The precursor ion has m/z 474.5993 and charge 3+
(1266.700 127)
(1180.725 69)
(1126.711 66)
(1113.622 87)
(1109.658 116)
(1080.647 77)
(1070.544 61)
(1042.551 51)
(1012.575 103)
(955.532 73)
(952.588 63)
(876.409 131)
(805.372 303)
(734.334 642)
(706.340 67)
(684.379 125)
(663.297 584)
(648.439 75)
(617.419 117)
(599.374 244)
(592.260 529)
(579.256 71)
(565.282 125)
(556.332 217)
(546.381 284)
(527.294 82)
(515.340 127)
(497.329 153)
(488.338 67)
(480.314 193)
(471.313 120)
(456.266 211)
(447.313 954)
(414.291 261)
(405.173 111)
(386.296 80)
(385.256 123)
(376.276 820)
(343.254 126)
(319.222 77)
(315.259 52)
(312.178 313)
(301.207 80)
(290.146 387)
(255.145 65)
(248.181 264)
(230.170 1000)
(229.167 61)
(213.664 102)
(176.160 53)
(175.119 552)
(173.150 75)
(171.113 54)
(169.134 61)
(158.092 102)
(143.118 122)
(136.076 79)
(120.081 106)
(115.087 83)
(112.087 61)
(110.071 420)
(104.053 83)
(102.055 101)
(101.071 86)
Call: [+229.1629]-SC[+57.0215]DAAAAVAK[+229.1629]
Probability correct: 99%
Alternatives: n/a
PTMs: a TMT 6/10/11-plex tag on the N-terminus, carbamidomethylation on C2 and a TMT 6/10/11-plex tag on K10 | Molecular formula: C54[13C]8H106N14[15N]2O19S | Theoretical neutral mass: 1420.7750 Da | Precursor mass error: +0.8 ppm | Share of listed intensity explained: 44% | Cleavages seen: 7 of 9 | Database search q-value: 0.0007 | Measured neutral mass: 1420.776 Da
Assigned peaks:
(1266.700 127) [n/a]
(1180.725 69) [n/a]
(1126.711 66) [n/a]
(1113.622 87) [n/a]
(1109.658 116) [n/a]
(1080.647 77) [n/a]
(1070.544 61) [n/a]
(1042.551 51) [n/a]
(1012.575 103) [n/a]
(955.532 73) [n/a]
(952.588 63) [n/a]
(876.409 131) [b7]
(805.372 303) [b6]
(734.334 642) [b5]
(706.340 67) [a5]
(684.379 125) [n/a]
(663.297 584) [b4]
(648.439 75) [n/a]
(617.419 117) [y4]
(599.374 244) [n/a]
(592.260 529) [b3]
(579.256 71) [n/a]
(565.282 125) [n/a]
(556.332 217) [n/a]
(546.381 284) [y3]
(527.294 82) [n/a]
(515.340 127) [n/a]
(497.329 153) [n/a]
(488.338 67) [n/a]
(480.314 193) [n/a]
(471.313 120) [n/a]
(456.266 211) [n/a]
(447.313 954) [y2]
(414.291 261) [n/a]
(405.173 111) [n/a]
(386.296 80) [n/a]
(385.256 123) [n/a]
(376.276 820) [y1]
(343.254 126) [n/a]
(319.222 77) [n/a]
(315.259 52) [n/a]
(312.178 313) [n/a]
(301.207 80) [n/a]
(290.146 387) [n/a]
(255.145 65) [n/a]
(248.181 264) [n/a]
(230.170 1000) [cleaved tag]
(229.167 61) [n/a]
(213.664 102) [n/a]
(176.160 53) [n/a]
(175.119 552) [n/a]
(173.150 75) [n/a]
(171.113 54) [n/a]
(169.134 61) [n/a]
(158.092 102) [n/a]
(143.118 122) [n/a]
(136.076 79) [n/a]
(120.081 106) [n/a]
(115.087 83) [n/a]
(112.087 61) [n/a]
(110.071 420) [n/a]
(104.053 83) [n/a]
(102.055 101) [n/a]
(101.071 86) [n/a]

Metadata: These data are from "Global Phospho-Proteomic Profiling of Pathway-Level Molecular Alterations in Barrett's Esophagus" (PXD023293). The sample was taken from Homo sapiens. Experimental condition: material: esophageal biopsy; multiplexed: Barrett's esophagus, paired adjacent normal and non-Barrett's control biopsies. The protein sample was treated with trypsin for digestion. Instrument | Q Exactive HF-X. The software merged each recognised isotope cluster into one peak at charge 1.